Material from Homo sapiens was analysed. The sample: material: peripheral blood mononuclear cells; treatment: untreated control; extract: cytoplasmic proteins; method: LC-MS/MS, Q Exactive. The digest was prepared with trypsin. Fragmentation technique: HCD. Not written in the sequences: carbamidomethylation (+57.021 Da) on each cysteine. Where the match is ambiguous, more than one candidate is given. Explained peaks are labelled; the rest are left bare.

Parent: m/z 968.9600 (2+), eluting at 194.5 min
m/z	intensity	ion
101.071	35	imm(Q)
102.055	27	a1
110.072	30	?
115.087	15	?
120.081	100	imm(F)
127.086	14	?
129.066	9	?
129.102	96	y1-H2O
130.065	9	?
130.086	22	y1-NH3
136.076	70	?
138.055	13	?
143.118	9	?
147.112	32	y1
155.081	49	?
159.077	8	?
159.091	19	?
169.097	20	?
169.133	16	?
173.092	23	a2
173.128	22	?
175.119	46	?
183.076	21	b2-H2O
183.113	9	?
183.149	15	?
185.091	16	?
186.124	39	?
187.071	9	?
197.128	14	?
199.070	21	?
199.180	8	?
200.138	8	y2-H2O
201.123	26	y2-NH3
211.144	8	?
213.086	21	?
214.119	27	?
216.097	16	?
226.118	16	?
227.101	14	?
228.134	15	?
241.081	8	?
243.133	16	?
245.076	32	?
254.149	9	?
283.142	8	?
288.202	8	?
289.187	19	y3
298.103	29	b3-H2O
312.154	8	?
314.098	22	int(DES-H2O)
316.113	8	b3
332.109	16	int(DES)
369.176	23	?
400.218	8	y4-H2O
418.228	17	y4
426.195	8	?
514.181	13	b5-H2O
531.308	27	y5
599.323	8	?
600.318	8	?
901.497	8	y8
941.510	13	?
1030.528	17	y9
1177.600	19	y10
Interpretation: EADESLNFEEQILEAAK isolated at M+1 0.50; alternatively EADESLN(deam)FEEQILEAAK 0.40
Either deamidation, or the instrument picked a heavier isotope.
Source protein: Talin-1 (TLN1, Q9Y490); Precursor neutral mass: 1935.905 Da (M+1 peak)